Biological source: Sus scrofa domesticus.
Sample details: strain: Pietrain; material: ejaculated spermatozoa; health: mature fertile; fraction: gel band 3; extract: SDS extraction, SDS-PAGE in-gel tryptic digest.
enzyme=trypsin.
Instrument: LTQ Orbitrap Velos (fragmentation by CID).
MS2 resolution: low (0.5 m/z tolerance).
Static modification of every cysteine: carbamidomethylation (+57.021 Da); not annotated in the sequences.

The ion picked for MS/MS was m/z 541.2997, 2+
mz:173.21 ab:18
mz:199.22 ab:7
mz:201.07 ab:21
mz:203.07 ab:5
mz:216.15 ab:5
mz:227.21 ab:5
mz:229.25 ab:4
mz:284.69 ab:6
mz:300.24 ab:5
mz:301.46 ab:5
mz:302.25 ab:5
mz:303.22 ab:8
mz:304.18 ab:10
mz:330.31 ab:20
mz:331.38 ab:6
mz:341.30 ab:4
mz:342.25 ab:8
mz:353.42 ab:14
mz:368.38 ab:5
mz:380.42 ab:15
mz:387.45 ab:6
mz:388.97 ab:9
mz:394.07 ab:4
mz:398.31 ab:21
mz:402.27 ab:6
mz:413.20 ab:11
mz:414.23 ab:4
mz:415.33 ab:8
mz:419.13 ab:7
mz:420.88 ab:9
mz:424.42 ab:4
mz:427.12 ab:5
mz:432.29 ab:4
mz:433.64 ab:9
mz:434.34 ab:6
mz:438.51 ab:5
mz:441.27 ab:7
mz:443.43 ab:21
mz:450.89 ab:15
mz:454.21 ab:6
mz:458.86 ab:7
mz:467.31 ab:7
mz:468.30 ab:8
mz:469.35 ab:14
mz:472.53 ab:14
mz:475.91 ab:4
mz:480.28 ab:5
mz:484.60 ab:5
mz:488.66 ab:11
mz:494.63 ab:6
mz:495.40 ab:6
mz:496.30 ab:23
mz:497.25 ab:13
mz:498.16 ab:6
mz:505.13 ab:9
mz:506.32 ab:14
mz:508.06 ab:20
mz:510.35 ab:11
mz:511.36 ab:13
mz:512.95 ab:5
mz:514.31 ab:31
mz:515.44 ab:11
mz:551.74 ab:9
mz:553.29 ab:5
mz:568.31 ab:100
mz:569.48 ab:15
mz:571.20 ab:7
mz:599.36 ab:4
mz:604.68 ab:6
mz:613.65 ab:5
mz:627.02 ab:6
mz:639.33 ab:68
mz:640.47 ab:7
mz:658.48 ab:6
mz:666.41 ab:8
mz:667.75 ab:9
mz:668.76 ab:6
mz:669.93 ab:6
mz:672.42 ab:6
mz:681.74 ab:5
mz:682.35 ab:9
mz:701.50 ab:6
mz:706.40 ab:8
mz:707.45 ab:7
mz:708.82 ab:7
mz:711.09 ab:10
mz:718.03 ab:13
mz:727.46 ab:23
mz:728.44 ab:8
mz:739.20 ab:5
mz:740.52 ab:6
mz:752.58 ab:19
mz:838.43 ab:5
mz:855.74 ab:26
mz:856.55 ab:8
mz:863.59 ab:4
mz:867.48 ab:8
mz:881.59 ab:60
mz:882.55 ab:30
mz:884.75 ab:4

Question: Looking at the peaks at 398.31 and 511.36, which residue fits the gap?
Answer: Peak-to-peak difference 113.05; matches leucine or isoleucine (L/I), residue mass 113.08.

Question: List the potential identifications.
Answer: TVELAGLELH - very strong, 99%

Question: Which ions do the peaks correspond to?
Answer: 173.21 is a(2); 201.07 is b(2); 330.31 is b(3); 398.31 is y(3); 415.33 is a(4); 443.43 is b(4); 496.30 is b(5)-H2O; 511.36 is y(4); 514.31 is b(5); 515.44 is b(5) 13C; 553.29 is b(6)-H2O; 568.31 is y(5); 569.48 is y(5) 13C; 639.33 is y(6); 640.47 is y(6) 13C; 666.41 is b(7)-H2O; 752.58 is y(7); 863.59 is y(8)-H2O; 881.59 is y(8); 882.55 is y(8) 13C

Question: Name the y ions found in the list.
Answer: y3, y4, y5, y6, y7 and y8.

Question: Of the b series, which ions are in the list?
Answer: b2, b3, b4 and b5.